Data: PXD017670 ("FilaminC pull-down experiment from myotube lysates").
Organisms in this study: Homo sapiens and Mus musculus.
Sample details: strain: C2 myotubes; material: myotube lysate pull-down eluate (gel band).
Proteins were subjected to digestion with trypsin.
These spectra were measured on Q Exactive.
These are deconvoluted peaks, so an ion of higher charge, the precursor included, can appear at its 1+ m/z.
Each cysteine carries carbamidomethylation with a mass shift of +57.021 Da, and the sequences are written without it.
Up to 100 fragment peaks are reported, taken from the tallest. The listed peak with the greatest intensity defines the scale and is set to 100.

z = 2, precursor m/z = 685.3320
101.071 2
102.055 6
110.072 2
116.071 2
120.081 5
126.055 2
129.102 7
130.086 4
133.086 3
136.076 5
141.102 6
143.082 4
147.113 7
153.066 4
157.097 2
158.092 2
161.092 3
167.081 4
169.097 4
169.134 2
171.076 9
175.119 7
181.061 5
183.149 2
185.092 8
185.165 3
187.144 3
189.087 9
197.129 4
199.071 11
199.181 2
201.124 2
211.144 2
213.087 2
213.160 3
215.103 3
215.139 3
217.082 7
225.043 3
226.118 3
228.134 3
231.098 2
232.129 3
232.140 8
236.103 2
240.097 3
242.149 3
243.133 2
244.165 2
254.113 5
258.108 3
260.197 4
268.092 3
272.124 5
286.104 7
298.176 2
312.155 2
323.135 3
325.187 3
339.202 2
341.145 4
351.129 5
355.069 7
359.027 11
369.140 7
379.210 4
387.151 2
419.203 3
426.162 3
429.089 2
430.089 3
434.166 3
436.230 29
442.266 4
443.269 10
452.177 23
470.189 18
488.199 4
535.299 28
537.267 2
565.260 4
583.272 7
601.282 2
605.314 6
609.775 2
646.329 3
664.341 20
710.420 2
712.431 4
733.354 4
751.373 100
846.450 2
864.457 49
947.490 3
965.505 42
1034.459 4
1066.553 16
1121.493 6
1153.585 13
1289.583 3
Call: ESSTTLSEVGFGR (confident)
Theoretical neutral mass: 1368.6521 Da
Bond coverage: 11 of 12
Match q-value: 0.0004
Observed mass: 1368.649 Da
Residues the ladder does not order: E1-S2
Peak identities: {"102.055": "a1", "120.081": "imm. F", "129.102": "int VG-CO", "157.097": "int VG", "158.092": "y1-NH3", "175.119": "y1", "187.144": "int TL-CO", "189.087": "a2", "197.129": "int TL-H2O", "199.071": "b2-H2O", "201.124": "int LS", "215.139": "int TL", "217.082": "b2", "232.140": "y2", "286.104": "b3-H2O", "379.210": "y3", "387.151": "b4-H2O", "419.203": "y4-NH3", "436.230": "y4", "488.199": "b5-H2O", "535.299": "y5", "601.282": "b6-H2O", "646.329": "y6-H2O", "664.341": "y6", "751.373": "y7", "846.450": "y8-H2O", "864.457": "y8", "947.490": "y9-H2O", "965.505": "y9", "1066.553": "y10", "1153.585": "y11"}